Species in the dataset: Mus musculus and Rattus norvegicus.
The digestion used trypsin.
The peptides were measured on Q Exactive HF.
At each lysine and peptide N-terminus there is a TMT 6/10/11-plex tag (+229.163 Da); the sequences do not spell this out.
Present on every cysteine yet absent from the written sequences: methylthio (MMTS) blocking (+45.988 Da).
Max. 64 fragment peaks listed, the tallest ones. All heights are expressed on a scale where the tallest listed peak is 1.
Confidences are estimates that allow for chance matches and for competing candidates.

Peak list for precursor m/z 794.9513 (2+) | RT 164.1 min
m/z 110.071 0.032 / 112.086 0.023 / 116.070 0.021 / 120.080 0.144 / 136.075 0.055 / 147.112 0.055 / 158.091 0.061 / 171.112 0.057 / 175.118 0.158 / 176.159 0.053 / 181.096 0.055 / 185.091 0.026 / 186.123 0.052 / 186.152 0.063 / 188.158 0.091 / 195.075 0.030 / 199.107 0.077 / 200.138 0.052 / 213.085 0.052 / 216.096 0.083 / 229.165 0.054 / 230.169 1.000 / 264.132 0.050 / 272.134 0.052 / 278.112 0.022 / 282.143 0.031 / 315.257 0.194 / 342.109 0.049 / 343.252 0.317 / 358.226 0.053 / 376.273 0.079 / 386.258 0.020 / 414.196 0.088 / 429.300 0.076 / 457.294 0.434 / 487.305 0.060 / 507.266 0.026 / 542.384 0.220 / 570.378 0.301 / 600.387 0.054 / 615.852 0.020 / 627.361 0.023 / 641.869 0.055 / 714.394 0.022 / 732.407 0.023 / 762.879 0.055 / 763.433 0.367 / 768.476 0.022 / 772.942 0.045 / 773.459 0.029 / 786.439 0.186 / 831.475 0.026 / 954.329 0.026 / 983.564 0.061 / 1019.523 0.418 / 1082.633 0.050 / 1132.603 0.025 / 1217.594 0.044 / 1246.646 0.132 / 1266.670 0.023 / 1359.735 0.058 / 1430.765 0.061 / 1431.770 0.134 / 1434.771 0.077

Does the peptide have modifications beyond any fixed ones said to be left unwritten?
No, none to report.

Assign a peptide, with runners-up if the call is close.
1. LNIPTTNVFANR: 99%

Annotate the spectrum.
y(1) = 175.118, y(4) = 507.266, y(9) = 1019.523, y(10) = 1132.603, y(11) = 1246.646, b(1) = 343.252, b(2) = 457.294, b(3) = 570.378, b(5) = 768.476, b(7) = 983.564, b(8) = 1082.633, y(1)-NH3 = 158.091, y(2)-NH3 = 272.134, a(1) = 315.257, a(2) = 429.300, a(3) = 542.384, precursor-NH3++ = 786.439, internal PT-CO = 171.112, internal PT-H2O = 181.096, internal PT = 199.107, internal TN = 216.096, internal PTTN = 414.196, Imm-R-NH3 = 112.086, Imm-F = 120.080, whole tag = 230.169

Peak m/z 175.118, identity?
m/z 175.118 is y(1): the last residue (R), charge 1+.

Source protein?
Phosphoserine phosphatase (Psph, Q99LS3, Mus musculus), residues 123 to 134 (not unique: other genes encoding it, 1).

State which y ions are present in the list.
y1, y4, y9, y10 and y11.

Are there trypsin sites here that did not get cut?
Missed sites: 0.